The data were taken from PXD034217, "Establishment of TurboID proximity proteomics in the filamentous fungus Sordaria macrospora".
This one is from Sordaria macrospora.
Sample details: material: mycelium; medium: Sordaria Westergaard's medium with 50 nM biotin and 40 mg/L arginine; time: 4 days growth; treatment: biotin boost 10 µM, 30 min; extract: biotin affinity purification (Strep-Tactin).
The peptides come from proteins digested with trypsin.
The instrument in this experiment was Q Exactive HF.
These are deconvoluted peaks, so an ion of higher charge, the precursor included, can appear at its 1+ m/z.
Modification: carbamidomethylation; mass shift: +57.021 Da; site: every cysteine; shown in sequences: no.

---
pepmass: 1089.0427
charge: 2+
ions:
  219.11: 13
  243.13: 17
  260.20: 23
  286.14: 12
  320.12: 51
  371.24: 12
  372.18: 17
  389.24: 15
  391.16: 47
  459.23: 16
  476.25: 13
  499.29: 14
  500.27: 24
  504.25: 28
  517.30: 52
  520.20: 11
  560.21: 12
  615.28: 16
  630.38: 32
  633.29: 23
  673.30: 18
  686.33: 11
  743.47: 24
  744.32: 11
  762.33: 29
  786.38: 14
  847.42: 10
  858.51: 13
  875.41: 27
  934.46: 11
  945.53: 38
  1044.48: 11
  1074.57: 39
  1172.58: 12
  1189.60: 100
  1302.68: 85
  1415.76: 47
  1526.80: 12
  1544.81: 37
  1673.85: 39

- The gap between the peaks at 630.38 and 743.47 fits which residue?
  The two peaks differ by 113.09; this matches leucine or isoleucine (L/I), residue mass 113.08.

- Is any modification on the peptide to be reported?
  No reportable modification.

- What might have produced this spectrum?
  GDFALEELLDESDLIQELK
Estimated probability: 99%

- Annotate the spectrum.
  int FA at 219.11 | int LE at 243.13 | y2 at 260.20 | b3 at 320.12 | int LEE at 372.18 | y3 at 389.24 | b4 at 391.16 | a5 at 476.25 | y4-H2O at 499.29 | y4-NH3 at 500.27 | b5 at 504.25 | y4 at 517.30 | b6-H2O at 615.28 | y5 at 630.38 | b6 at 633.29 | y6 at 743.47 | b7-H2O at 744.32 | b7 at 762.33 | a8 at 847.42 | b8 at 875.41 | y8 at 945.53 | y9 at 1074.57 | y10-NH3 at 1172.58 | y10 at 1189.60 | y11 at 1302.68 | y12 at 1415.76 | y13-H2O at 1526.80 | y13 at 1544.81 | y14 at 1673.85